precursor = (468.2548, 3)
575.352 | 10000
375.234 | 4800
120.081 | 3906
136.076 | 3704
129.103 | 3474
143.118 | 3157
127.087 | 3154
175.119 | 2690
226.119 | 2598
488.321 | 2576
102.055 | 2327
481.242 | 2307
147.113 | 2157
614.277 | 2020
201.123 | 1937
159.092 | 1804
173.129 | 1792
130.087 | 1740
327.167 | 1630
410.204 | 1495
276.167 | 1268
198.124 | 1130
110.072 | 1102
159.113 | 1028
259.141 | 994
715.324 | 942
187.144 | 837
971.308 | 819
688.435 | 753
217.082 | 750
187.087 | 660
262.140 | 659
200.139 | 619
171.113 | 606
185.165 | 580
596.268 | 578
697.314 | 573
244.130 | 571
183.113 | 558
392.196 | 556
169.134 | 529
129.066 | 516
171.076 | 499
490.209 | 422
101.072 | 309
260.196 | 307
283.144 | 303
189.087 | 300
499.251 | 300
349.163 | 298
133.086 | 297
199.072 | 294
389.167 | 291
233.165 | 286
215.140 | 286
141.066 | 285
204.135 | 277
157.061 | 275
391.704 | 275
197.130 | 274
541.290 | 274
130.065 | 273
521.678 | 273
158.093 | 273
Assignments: 127.087 -> a1, 158.093 -> y1-NH3, 173.129 -> int. LS-CO, 175.119 -> y1, 183.113 -> int. LS-H2O, 187.144 -> int. TL-CO, 189.087 -> int. DT-CO, 197.130 -> int. TL-H2O, 198.124 -> a2, 199.072 -> int. DT-H2O, 201.123 -> int. LS, 215.140 -> int. TL, 217.082 -> int. DT, 226.119 -> b2, 259.141 -> y2-NH3, 276.167 -> y2, 327.167 -> b3, 375.234 -> y3, 389.167 -> int. TTAD, 410.204 -> b4-H2O, 481.242 -> b5-H2O, 488.321 -> y4, 499.251 -> b5, 575.352 -> y5, 596.268 -> b6-H2O, 614.277 -> b6, 688.435 -> y6, 697.314 -> b7-H2O, 715.324 -> b7
Assignment: [+57.0215]-PATTADTLSLVTR [75%]; or another sequence or form [25%]

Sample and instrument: Sample organism: Verticillium dahliae JR2. The sample: strain: JR2; material: mycelium; medium: simulated xylem medium; time: 2 days; extract: GFP pull-down eluate. Proteolytic enzyme: trypsin. The mass spectrometer was Q Exactive HF. Fragment peaks have been charge-reduced to 1+ wherever their charge could be determined.